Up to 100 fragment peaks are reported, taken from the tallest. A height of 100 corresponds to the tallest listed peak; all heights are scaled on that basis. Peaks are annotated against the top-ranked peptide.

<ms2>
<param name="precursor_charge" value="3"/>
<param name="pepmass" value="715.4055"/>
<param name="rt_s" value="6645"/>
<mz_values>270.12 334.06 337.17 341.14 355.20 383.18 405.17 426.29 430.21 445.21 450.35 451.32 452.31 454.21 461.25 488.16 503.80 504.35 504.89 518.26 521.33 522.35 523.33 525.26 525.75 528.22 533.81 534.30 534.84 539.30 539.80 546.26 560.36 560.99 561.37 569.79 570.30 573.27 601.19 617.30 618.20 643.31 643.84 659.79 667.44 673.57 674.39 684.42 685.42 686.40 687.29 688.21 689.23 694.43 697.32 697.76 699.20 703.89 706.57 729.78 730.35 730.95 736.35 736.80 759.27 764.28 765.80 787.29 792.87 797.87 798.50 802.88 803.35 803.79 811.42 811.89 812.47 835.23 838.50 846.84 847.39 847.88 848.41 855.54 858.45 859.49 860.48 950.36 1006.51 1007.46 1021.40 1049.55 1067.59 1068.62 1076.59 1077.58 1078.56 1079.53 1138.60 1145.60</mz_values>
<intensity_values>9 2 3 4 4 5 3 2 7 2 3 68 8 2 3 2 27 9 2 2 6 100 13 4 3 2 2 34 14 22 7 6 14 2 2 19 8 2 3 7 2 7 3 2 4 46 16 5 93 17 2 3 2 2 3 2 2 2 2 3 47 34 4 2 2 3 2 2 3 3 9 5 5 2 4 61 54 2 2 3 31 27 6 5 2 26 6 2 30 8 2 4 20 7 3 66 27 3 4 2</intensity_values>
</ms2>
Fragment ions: 451.32: y_1, 522.35: y_2, 685.42: y_3, 798.50: y_4, 855.54: y_5, 1067.59: y_7, 534.30: y_7²⁺, 1138.60: y_8, 569.79: y_8²⁺, 643.31: y_9²⁺, 736.35: y_10²⁺, 792.87: y_11²⁺, 461.25: b_2, 560.36: b_3, 859.49: b_5, 1006.51: b_6, 503.80: b_6²⁺, 1077.58: b_7, 539.30: b_7²⁺, 730.35: b_11²⁺, 811.89: b_12²⁺, 847.39: b_13²⁺, 504.35: y_2-H2O, 667.44: y_3-H2O, 673.57: b_4 or b_10²⁺, 452.31: y_1 M+1, 523.33: y_2 M+1, 686.40: y_3 M+1, 860.48: b_5 M+1, 1007.46: b_6 M+1, 1068.62: y_7 M+1, 1078.56: b_7 M+1
Best match: [+304.2071]-GVVLWM[+15.9949]APDGLYAK[+304.2071]
Reliability: secure, 99%
Mods: a TMTpro tag on the N-terminus, oxidation on M6 and a TMTpro tag on K14
Elemental formula: C88[13C]14H160N18[15N]4O25S
Theoretical neutral mass: 2143.1997 Da
Precursor error: -2.3 ppm
Bond coverage: 11 of 13
Taxon: Homo sapiens
Residues whose order the peaks leave open: G1-V2, P8-D9

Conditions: Source organism: Homo sapiens. Sample details: strain: Ramos; material: cells; extract: streptavidin enrichment of probe-labelled proteins (protein-directed ABPP); method: TMT multiplex, MS3, Orbitrap; multiplexed conditions: DMSO or competitors FWG-1A, FWG-1B, FWG-2A, FWG-2B (50 µM, 3 h) followed by alkyne probes FWG-3A, FWG-3B, FWG-4A, FWG-4B (10 µM, 1 h); fraction: 10. enzyme=trypsin. Fragmented by CID. Fragments were measured at unit resolution, so match them within 0.5 m/z.